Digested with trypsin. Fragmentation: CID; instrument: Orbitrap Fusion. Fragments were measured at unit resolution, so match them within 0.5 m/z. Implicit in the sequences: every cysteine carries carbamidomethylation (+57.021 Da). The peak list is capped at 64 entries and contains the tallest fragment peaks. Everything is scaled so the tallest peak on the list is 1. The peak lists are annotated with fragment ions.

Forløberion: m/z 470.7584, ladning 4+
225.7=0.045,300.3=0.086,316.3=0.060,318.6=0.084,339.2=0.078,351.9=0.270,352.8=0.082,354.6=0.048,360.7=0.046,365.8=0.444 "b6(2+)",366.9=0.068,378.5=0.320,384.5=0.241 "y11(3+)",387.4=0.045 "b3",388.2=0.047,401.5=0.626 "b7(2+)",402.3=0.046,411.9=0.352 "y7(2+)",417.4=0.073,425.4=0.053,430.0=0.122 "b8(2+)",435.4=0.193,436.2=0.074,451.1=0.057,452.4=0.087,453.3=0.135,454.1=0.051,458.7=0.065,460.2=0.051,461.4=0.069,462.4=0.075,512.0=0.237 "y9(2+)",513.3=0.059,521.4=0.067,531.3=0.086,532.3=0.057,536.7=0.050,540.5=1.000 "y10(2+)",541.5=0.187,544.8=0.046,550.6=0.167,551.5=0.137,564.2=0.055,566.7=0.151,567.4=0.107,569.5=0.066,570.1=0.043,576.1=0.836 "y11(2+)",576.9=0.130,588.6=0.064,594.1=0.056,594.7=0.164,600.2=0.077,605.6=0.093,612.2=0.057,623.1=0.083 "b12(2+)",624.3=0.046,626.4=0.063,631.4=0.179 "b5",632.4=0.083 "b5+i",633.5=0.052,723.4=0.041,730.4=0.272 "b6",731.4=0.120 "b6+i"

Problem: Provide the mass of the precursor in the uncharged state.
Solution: First m/z − 1.00728, then × 4: 1879.004 Da.

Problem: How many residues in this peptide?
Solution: A total of 17 residues.

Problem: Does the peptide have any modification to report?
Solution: None.

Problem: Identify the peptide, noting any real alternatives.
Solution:
1) VMRPFVAGSIADADFKR	0.99

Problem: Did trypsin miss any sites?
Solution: No cut occurred after K16, so the count is 1.

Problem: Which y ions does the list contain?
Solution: y7, y9, y10 and y11.

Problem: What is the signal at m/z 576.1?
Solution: m/z 576.1 is identified as y11(2+), representing the last 11 residues (AGSIADADFKR), charge 2+.

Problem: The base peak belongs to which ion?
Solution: What appears at m/z 540.5 is y10(2+), namely the last 10 residues (GSIADADFKR), charge 2+.